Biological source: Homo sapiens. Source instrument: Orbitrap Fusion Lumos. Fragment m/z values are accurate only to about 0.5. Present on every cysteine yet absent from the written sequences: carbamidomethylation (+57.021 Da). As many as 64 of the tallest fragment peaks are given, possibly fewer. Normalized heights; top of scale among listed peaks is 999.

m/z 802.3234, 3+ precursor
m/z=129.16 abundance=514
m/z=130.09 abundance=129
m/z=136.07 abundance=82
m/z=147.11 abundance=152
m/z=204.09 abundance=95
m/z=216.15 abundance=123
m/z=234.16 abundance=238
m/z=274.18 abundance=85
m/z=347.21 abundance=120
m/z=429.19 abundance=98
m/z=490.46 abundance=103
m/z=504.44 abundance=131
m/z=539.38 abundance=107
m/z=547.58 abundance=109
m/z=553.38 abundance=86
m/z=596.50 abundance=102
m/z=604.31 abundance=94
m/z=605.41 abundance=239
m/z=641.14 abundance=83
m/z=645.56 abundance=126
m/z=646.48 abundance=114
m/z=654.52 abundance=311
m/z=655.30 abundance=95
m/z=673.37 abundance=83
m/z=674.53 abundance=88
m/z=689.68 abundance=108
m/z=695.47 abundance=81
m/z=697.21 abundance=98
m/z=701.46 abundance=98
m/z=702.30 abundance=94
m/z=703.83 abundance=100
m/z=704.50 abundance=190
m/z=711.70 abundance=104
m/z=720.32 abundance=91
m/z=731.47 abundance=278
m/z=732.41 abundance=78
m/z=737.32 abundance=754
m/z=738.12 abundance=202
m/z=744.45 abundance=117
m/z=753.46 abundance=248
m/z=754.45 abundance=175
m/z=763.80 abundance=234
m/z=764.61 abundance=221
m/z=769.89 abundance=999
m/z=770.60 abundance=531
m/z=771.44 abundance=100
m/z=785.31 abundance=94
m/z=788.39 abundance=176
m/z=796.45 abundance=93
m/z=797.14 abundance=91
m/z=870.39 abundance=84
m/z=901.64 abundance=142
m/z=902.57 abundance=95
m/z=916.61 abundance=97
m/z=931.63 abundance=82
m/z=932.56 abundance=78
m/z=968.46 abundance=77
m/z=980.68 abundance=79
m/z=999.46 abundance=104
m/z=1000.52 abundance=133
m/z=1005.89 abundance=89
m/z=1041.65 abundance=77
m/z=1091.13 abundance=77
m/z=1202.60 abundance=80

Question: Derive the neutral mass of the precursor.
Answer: 2403.948 Da, which is the difference m/z − 1.00728 multiplied by 3.

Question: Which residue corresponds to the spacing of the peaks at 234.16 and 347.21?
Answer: The spacing of 113.05 matches leucine or isoleucine (L/I), whose residue mass is 113.08.

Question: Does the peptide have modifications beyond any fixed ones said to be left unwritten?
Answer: Yes; phosphorylation on S6 and phosphorylation on S15.

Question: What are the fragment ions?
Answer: 129.16 -> y1-H2O+, 147.11 -> y1+, 216.15 -> y2-H2O+, 234.16 -> y2+, 347.21 -> y3+, 429.19 -> b4+, 504.44 -> b9-H3PO4++, 553.38 -> b9++, 604.31 -> y5+, 605.41 -> b11-H3PO4++, 654.52 -> b11++, 673.37 -> y6-H3PO4+, 703.83 -> b12++, 769.89 -> precursor-H3PO4+++, 788.39 -> y7-H3PO4+, 796.45 -> precursor-H2O+++, 870.39 -> b8-H3PO4+, 901.64 -> b15++ or y8-H3PO4+, 916.61 -> b16-H3PO4++, 968.46 -> b8+, 999.46 -> y8+, 1000.52 -> y9-H3PO4+, 1202.60 -> y11-H3PO4+

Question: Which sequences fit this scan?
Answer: KANDES[Phospho]NEHSDVIDS[Phospho]QELSK (95%)